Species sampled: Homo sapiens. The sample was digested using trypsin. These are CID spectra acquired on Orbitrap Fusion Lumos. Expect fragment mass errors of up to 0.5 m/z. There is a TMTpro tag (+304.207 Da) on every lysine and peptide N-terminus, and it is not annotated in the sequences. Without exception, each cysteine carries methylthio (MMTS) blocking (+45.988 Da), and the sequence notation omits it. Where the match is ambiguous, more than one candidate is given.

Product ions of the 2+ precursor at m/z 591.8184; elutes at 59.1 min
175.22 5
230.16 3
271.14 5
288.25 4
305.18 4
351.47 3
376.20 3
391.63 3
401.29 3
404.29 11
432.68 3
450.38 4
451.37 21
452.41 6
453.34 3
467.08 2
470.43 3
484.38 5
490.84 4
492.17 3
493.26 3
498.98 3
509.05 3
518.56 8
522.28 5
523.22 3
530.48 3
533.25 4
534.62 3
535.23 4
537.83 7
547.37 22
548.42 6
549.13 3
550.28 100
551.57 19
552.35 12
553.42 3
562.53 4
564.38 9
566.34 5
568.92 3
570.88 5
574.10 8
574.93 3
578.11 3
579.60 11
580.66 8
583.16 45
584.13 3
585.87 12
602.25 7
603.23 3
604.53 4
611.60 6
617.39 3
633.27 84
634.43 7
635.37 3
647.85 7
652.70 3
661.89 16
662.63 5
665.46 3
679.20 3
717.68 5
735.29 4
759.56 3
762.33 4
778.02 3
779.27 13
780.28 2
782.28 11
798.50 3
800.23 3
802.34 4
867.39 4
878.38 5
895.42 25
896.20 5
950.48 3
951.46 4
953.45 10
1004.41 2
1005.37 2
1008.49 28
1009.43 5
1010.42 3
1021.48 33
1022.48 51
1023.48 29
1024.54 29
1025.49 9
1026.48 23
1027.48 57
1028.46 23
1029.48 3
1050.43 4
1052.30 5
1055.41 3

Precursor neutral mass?
1181.622 Da, i.e. (m/z − 1.00728) × 2.

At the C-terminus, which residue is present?
Arginine, symbol R.

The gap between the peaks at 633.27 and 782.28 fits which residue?
gap=149.01; residue=cysteine (C) with methylthio (MMTS) blocking; residue mass=149.00

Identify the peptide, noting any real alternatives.
VNDCILR
Reliability: 99%

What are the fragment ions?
{"175.22": "y1", "271.14": "y2-NH3", "288.25": "y2", "376.20": "a1", "401.29": "y3", "404.29": "b1", "533.25": "y4-NH3", "550.28": "y4", "583.16": "parent-H2O^2", "633.27": "b3", "634.43": "b3 isotope", "762.33": "y6-NH3", "779.27": "y6", "780.28": "y6 isotope", "782.28": "b4", "878.38": "b5-NH3", "895.42": "b5", "1008.49": "b6", "1009.43": "b6 isotope"}

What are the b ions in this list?
b1, b3, b4, b5 and b6.

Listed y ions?
y1, y2, y3, y4 and y6.

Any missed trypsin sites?
None were missed.